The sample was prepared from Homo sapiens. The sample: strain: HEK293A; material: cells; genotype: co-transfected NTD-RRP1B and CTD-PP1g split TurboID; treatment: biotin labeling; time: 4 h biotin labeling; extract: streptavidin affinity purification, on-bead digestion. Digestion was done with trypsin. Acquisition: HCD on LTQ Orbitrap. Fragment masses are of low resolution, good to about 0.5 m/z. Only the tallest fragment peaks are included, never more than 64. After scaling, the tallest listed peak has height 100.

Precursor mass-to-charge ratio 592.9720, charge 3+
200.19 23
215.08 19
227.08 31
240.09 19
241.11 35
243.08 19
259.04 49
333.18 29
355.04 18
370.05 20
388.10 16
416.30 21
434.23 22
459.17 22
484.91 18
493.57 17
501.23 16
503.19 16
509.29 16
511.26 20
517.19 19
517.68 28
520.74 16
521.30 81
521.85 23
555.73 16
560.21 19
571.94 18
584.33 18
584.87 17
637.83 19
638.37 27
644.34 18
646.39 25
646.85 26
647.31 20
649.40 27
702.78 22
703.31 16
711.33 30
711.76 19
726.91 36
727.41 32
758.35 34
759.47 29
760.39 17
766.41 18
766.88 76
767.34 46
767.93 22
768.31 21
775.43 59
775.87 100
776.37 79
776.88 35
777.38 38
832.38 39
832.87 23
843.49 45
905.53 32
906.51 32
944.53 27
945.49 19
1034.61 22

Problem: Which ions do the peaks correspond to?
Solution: 227.08 (b2) | 333.18 (y2) | 434.23 (y3) | 501.23 (b8^2+) | 517.68 (y8^2+ or y12^3+) | 521.30 (y4) | 646.85 (y10^2+) | 649.40 (y5) | 711.33 (y11^2+) | 775.87 (y12^2+) | 777.38 (y6) | 832.38 (y13^2+) | 905.53 (y7) | 1034.61 (y8)

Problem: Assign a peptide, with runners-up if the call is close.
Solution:
1. LIEEEEEKQKSTWK (near certain)

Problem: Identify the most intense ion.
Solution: At m/z 775.87 the ion is y12^2+, which denotes the last 12 residues (EEEEEKQKSTWK), charge 2+.

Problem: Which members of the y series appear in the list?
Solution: y2, y3, y4, y5, y6, y7, y8, y10, y11, y12 and y13.